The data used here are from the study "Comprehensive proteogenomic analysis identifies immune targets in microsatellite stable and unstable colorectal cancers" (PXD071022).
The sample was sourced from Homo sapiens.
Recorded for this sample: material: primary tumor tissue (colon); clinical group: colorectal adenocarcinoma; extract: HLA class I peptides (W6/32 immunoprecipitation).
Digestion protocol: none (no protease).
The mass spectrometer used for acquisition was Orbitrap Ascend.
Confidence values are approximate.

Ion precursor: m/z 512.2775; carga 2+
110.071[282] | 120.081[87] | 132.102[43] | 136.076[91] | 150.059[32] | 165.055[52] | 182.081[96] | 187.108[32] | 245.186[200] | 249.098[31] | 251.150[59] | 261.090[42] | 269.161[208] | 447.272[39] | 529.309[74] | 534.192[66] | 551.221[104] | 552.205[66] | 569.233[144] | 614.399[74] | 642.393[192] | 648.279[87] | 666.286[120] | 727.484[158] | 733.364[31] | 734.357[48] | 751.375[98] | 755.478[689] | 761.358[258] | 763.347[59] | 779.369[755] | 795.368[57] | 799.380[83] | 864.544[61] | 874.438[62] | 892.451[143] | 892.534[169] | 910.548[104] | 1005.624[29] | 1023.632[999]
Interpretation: QHDTSPLLL
Probability: 0.99
Modifications: none | Formula: C45H74N12O15 | Precursor error: +0.8 ppm
Fragment assignments: 110.071: Imm-H | 132.102: y(1) | 245.186: y(2) | 249.098: b(2)-NH3 | 551.221: b(5)-H2O | 552.205: b(5)-NH3 | 569.233: b(5) | 648.279: b(6)-H2O | 666.286: b(6) | 751.375: a(7) | 761.358: b(7)-H2O | 779.369: b(7) | 874.438: b(8)-H2O | 892.451: b(8)